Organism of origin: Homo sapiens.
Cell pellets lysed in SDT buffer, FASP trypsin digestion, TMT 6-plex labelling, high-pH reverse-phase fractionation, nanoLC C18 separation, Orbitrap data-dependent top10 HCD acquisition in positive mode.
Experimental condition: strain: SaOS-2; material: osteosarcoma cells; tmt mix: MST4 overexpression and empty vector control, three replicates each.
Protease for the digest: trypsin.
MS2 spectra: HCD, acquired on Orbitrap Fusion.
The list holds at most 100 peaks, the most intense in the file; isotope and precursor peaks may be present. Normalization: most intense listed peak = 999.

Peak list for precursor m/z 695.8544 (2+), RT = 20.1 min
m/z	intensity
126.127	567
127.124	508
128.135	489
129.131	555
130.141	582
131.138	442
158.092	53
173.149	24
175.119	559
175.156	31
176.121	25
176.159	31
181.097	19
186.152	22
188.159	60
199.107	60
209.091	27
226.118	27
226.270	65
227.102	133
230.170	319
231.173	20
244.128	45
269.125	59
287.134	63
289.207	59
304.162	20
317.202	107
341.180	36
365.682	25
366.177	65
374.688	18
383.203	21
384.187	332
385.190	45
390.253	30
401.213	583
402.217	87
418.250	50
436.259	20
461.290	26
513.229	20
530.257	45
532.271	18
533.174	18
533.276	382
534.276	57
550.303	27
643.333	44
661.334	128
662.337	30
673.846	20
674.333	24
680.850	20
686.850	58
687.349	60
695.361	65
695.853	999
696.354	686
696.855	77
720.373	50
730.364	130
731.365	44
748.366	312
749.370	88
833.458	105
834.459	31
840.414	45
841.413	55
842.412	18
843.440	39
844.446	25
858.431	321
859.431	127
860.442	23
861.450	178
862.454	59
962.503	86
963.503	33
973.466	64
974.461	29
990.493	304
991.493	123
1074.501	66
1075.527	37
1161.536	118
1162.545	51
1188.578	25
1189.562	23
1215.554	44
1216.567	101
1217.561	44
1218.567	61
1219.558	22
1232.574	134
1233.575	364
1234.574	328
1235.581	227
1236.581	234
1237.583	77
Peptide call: [TMT6plex]-STDQSLEPER
Confidence: almost certain
PTMs: a TMT 6/10/11-plex tag on the N-terminus
Chemical formula: C54[13C]4H96N15[15N]O23
Theoretical neutral mass: 1389.6939 Da
Precursor error: +0.3 ppm
Intensity explained: 77%
Backbone bonds with an ion: 9 of 9
Source protein: Structural maintenance of chromosomes protein 6 (SMC6, Q96SB8)
Location: 394-403
Species: Homo sapiens
Observed mass: 1389.694 Da
Stretches of unproven order: none
Peak identities:
126.127 → tag reporter
127.124 → tag reporter
128.135 → tag reporter
129.131 → tag reporter
130.141 → tag reporter
131.138 → tag reporter
158.092 → y1-NH3
175.119 → y1
176.121 → y1 isotope
199.107 → internal-EP-CO
209.091 → internal-EP-H2O
227.102 → internal-EP
230.170 → intact tag
231.173 → intact tag isotope
287.134 → y2-NH3
289.207 → a1
304.162 → y2
317.202 → b1
383.203 → y3-H2O
384.187 → y3-NH3
385.190 → y3-NH3 isotope
390.253 → a2
401.213 → y3
402.217 → y3 isotope
418.250 → b2
513.229 → y4-NH3
530.257 → y4
533.276 → b3
534.276 → b3 isotope
661.334 → b4
662.337 → b4 isotope
686.850 → precursor-H2O++
687.349 → precursor-H2O++ isotope
695.853 → precursor++
696.354 → precursor++ isotope
696.855 → precursor++ 2nd isotope
720.373 → a5
748.366 → b5
749.370 → b5 isotope
833.458 → a6
834.459 → a6 isotope
840.414 → y7-H2O
843.440 → b6-H2O
844.446 → b6-H2O isotope
858.431 → y7
859.431 → y7 isotope
860.442 → y7 2nd isotope
861.450 → b6
862.454 → b6 isotope
962.503 → a7
963.503 → a7 isotope
990.493 → b7
991.493 → b7 isotope
1074.501 → y9